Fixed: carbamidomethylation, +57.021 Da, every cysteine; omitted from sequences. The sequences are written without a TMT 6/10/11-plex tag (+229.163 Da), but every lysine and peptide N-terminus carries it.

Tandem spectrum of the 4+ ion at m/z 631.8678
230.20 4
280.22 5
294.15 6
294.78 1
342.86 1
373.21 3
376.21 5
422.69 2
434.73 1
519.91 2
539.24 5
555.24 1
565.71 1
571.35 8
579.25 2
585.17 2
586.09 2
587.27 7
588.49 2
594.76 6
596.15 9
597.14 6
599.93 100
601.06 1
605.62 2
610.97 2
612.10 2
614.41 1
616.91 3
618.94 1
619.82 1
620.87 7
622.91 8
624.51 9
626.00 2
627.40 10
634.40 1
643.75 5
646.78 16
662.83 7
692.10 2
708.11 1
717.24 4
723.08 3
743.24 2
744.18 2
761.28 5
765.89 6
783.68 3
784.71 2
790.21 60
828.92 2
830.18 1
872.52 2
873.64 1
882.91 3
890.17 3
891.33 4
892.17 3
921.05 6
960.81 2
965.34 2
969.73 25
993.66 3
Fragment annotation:
376.21,y1 +K
539.24,y2 +Y
596.15,y3 +G
743.24,y4 +F
921.05,y16 2+
969.73,y17 2+ +P
646.78,y17 3+
587.27,b1 +K
294.15,b1 2+
891.33,b14 2+
993.66,b16 2+ +FG
624.51,b8-H2O 2+
627.40,prec-H2O 4+
Potential peptides:
  KPPSGIARPSTSGSFGYK [confident, 99%]
Mods: only the fixed ones
Elemental formula: C106[13C]12H189N26[15N]3O31
Theoretical neutral mass: 2523.4418 Da
Precursor error: +0.1 ppm
Explained intensity: 26%
Observed mass: 2523.442 Da

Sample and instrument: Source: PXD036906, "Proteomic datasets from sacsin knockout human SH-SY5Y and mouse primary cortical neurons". The sample is from Mus musculus. The sample was digested using trypsin. Ion dissociation was performed by CID. Fragment masses are of low resolution, good to about 0.5 m/z.